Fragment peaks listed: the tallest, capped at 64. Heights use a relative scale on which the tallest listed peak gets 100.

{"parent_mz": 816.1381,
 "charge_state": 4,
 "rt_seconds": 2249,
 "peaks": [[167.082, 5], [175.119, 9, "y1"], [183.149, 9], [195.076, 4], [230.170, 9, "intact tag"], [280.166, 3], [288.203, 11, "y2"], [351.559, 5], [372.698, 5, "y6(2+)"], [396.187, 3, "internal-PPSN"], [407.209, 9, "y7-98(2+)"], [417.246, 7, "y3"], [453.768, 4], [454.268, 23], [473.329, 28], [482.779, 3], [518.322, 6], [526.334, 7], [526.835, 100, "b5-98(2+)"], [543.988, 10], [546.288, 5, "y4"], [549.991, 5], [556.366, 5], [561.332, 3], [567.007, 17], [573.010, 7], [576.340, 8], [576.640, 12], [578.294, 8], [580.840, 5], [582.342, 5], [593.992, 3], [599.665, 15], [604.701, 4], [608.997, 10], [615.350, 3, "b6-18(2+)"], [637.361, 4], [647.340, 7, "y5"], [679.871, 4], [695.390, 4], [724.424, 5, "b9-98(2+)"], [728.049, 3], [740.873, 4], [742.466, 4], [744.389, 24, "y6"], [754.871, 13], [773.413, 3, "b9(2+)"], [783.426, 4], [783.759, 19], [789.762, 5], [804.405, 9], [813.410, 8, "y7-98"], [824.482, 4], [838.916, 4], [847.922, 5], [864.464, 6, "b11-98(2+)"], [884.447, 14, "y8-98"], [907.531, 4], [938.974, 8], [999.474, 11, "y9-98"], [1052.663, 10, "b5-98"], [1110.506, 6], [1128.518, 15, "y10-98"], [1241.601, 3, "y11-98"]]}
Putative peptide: [TMT6plex]-ERPK[TMT6plex]T[Phospho]PPSNLS[Phospho]PIEDAS[Phospho]PTEELR
Confidence in the match: very strong
Modified residues: a TMT 6/10/11-plex tag on the N-terminus, a TMT 6/10/11-plex tag on K4, phosphorylation on T5, phosphorylation on S11 and phosphorylation on S17 | Chemical formula: C125[13C]8H222N33[15N]2O53P3 | Mass error: +1.8 ppm | Intensity explained: 46% | Precursor neutral mass: 3260.523 Da | Residues whose order the peaks leave open: E1-N9, L10-S17

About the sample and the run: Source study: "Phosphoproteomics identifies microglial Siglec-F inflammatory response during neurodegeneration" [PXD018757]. Sample organism: Mus musculus. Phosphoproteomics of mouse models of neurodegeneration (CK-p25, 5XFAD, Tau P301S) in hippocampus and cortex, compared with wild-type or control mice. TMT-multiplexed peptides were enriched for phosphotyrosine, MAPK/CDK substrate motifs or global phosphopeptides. Recorded for this sample: method: TMT labelled, phosphopeptide enrichment, LC-MS/MS. Digest: trypsin. Dissociation method: HCD.